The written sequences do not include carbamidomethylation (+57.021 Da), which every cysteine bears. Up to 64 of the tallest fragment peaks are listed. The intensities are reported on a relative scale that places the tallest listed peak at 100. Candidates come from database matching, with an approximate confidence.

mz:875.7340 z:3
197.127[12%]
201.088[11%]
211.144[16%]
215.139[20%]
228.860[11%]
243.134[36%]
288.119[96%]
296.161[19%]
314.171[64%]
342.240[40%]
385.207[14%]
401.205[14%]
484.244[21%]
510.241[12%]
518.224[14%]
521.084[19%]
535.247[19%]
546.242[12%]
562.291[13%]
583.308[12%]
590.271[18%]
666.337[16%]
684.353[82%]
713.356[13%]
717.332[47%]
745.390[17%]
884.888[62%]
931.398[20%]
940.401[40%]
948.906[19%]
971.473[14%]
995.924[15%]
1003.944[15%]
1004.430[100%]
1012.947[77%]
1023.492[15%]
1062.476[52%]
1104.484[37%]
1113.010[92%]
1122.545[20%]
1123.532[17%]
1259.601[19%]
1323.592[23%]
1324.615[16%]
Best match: SAELTVQQGYDWFETADHRTDR
Est. probability: 0.90
Modifications: none
Molecular formula: C113H165N33O40
Explained intensity: 73%
Cleavages seen: 9 of 21
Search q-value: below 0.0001
Organism: Caulobacter vibrioides
Neutral mass: 2624.180 Da
Labelled peaks: 1004.430 = y16-NH3(2+) | 288.119 = b3 | 1113.010 = y18(2+) | 684.353 = y5 | 1012.947 = y16(2+) | 314.171 = internal AEL | 884.888 = y14(2+) | 1062.476 = y17(2+) | 717.332 = y11(2+) | 940.401 = y15-NH3(2+) | 1104.484 = y18-NH3(2+) | 243.134 = internal EL | 484.244 = b5-H2O | 215.139 = internal LT | 296.161 = internal AEL-H2O | 948.906 = y15(2+) | 666.337 = y5-H2O | 1003.944 = y16-H2O(2+) | 401.205 = b4 | 971.473 = y8 | 510.241 = internal DHRT | 197.127 = internal LT-H2O | 583.308 = b6-H2O | 201.088 = internal AE

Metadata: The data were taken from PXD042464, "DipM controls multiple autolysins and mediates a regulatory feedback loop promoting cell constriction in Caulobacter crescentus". The sample was sourced from Caulobacter vibrioides. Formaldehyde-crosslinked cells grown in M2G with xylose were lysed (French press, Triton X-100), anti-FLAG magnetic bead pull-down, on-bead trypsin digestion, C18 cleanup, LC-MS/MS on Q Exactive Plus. The proteins had been digested by trypsin. Acquisition: HCD on Q Exactive Plus.